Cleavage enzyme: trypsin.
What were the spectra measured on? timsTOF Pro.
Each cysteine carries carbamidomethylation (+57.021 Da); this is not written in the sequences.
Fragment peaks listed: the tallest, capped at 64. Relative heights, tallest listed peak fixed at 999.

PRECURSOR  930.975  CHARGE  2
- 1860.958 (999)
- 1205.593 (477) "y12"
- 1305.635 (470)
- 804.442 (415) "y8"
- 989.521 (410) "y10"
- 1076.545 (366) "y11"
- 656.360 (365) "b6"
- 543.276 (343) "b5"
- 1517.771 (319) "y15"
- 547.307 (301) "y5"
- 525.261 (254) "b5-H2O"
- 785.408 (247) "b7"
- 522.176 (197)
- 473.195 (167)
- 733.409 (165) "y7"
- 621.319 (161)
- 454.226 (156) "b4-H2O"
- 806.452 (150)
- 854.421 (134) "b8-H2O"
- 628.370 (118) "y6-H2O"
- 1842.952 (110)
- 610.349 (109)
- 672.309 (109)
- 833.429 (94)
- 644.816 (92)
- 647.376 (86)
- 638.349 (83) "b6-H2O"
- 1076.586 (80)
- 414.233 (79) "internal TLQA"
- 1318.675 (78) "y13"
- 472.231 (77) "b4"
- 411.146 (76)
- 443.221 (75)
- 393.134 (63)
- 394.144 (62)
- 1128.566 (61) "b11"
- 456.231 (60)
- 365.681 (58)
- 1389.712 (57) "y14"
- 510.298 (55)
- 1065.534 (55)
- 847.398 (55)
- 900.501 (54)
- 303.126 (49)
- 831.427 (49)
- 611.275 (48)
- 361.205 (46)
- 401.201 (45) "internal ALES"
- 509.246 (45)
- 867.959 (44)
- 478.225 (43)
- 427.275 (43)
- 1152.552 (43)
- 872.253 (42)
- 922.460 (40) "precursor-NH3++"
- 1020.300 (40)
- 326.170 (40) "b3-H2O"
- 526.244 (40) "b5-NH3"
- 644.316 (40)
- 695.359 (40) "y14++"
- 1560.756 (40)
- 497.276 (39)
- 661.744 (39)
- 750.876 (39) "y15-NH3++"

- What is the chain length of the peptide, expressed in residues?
  Residues: 18.

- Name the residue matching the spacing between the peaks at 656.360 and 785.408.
  A difference of 129.048 is observed; it matches glutamate (E), residue mass 129.043.

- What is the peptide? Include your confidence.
  1. ETLQALESGQASVDAITK, confident

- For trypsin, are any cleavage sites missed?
  Missed sites: 0.

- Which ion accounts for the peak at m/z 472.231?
  The annotation at m/z 472.231 is b4, which stands for the first 4 residues (ETLQ), charge 1+.

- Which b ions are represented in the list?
  b4, b5, b6, b7 and b11.